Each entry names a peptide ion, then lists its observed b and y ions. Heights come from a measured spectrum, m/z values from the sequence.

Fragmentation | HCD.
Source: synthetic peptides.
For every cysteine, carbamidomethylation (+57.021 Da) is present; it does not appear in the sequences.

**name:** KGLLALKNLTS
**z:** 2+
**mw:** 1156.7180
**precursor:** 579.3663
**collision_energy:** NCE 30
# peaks
(106.050,6%) [y1]
(186.124,16%) [b2]
(207.098,68%) [y2]
(299.208,41%) [b3]
(320.182,6%) [y3]
(362.758,2%) [b7++]
(412.292,65%) [b4]
(419.779,21%) [b8++]
(434.225,5%) [y4]
(476.321,66%) [b9++]
(483.329,56%) [b5]
(526.845,100%) [b10++]
(562.320,41%) [y5]
(596.413,84%) [b6]
(675.404,29%) [y6]
(724.508,40%) [b7]
(746.441,42%) [y7]
(838.551,13%) [b8]
(859.525,20%) [y8]
(951.635,36%) [b9]
(972.609,7%) [y9]
(1029.630,25%) [y10]
(1052.683,2%) [b10]

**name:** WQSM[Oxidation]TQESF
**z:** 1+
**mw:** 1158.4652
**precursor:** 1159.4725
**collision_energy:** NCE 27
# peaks
(315.145,100%) [b2]
(382.161,21%) [y3]
(402.177,51%) [b3]
(510.219,37%) [y4]
(549.213,82%) [b4]
(611.267,38%) [y5]
(650.260,46%) [b5]
(758.303,30%) [y6]
(778.319,50%) [b6]
(845.335,87%) [y7]
(907.361,92%) [b7]
(994.393,32%) [b8]

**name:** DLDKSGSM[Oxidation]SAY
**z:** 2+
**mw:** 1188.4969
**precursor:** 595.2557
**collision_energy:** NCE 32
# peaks
(182.081,100%) [y1]
(229.118,54%) [b2]
(253.118,29%) [y2]
(340.150,4%) [y3]
(344.145,12%) [b3]
(352.167,1%) [b7++]
(425.684,7%) [b8++]
(469.200,6%) [b9++]
(472.240,5%) [b4]
(559.272,8%) [b5]
(616.294,8%) [b6]
(703.326,18%) [b7]
(718.271,2%) [y7]
(846.366,8%) [y8]
(850.361,15%) [b8]
(937.393,16%) [b9]
(961.393,22%) [y9]
(1008.430,8%) [b10]

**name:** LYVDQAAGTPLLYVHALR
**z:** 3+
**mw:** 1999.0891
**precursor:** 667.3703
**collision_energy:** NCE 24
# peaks
(175.119,8%) [y1]
(277.155,100%) [b2]
(288.203,4%) [y2]
(359.240,5%) [y3]
(376.223,18%) [b3]
(436.261,5%) [y7++]
(491.250,12%) [b4]
(496.299,16%) [y4]
(541.329,42%) [y9++]
(591.853,12%) [y10++]
(595.367,14%) [y5]
(619.309,7%) [b5]
(620.364,48%) [y11++]
(655.883,73%) [y12++]
(690.346,11%) [b6]
(691.401,56%) [y13++]
(755.430,24%) [y14++]
(758.431,26%) [y6]
(812.944,81%) [y15++]
(862.478,87%) [y16++]
(871.515,12%) [y7]
(944.010,14%) [y17++]
(984.599,5%) [y8]
(1081.652,49%) [y9]
(1182.699,4%) [y10]
(1239.721,15%) [y11]